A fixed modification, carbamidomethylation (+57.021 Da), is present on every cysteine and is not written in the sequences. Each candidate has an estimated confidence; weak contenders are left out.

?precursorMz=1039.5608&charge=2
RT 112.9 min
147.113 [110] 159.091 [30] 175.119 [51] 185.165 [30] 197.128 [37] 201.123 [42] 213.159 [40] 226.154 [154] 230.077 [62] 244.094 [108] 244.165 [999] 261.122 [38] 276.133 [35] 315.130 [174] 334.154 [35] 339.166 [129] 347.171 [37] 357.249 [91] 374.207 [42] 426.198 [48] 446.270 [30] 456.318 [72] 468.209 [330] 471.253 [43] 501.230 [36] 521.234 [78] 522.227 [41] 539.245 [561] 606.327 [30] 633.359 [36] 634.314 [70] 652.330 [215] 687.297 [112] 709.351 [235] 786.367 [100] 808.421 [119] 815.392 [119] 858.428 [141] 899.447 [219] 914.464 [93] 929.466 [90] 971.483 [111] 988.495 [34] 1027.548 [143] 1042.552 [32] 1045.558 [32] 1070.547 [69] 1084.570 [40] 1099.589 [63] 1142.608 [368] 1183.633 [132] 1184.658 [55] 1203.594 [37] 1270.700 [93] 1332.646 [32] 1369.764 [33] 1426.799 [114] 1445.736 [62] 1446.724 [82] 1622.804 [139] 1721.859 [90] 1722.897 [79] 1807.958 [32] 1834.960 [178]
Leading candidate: [Gln->pyro-Glu]-QINEAIGVKPPFETDVIPK
Estimated confidence: very high
Molecular formula: C96H152N22O29
Calculated monoisotopic mass: 2077.1096 Da
Bonds covered: 12 of 18
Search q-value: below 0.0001
Precursor neutral mass: 2077.107 Da
Stretches of unproven order: Q1-N3, P11-D15
Fragment annotation:
ion	m/z
y1	147.113
int. VI-CO	185.165
a2	197.128
int. VI	213.159
y2-H2O	226.154
int. NE	244.094
y2	244.165
int. NEA	315.130
b3	339.166
y3	357.249
y4	456.318
b4	468.209
b5-H2O	521.234
b5	539.245
b6-H2O	634.314
b6	652.330
int. PPFETD	687.297
b7	709.351
b8	808.421
y9-H2O	1027.548
y9	1045.558
y10	1142.608
y11	1270.700
y12	1369.764
y13	1426.799
b15	1622.804
b16	1721.859
b17	1834.960

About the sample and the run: Sample organism: Nematostella vectensis. The peptides come from proteins digested with trypsin. Which instrument and fragmentation? Q Exactive and HCD.